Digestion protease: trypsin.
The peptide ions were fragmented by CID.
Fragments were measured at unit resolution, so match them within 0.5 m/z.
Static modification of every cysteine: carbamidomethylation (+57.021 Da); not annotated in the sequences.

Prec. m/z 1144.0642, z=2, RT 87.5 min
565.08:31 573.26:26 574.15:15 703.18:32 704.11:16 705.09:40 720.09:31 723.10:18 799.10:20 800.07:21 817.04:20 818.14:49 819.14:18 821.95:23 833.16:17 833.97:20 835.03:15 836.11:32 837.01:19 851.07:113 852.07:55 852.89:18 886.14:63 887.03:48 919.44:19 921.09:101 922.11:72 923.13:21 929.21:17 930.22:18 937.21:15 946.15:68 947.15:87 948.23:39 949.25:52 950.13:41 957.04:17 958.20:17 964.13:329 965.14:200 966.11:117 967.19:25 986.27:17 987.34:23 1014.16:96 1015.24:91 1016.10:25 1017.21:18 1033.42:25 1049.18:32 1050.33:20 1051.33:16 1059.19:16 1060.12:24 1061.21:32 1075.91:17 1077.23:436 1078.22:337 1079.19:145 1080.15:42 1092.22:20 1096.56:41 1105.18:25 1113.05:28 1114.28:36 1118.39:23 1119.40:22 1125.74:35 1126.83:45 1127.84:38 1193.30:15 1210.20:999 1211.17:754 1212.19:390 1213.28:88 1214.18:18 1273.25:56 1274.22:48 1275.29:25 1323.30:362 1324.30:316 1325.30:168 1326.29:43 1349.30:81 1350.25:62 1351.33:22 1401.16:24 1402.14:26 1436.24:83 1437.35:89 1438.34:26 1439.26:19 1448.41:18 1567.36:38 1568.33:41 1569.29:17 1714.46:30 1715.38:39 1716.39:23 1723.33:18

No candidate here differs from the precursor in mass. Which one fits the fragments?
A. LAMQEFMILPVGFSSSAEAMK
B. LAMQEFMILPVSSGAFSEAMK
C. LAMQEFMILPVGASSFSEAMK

C, namely LAMQEFMILPVGASSFSEAMK. The b and y ions that match come to 16 for A, 16 for B and 20 for C.

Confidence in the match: high, 99%
Labelled peaks: 565.08 y5, 799.10 y7, 886.14 y8, 1014.16 y10, 1210.20 y12, 1323.30 y13, 720.09 b6, 851.07 b7, 964.13 b8, 1077.23 b9, 1273.25 b11, 703.18 b6-NH3, 946.15 b8-H2O, 947.15 b8-NH3, 1049.18 a9, 704.11 b6-NH3 iso1, 852.07 b7 iso1, 948.23 b8-NH3 iso1, 965.14 b8 iso1, 1078.22 b9 iso1, 1211.17 y12 iso1, 1274.22 b11 iso1, 1324.30 y13 iso1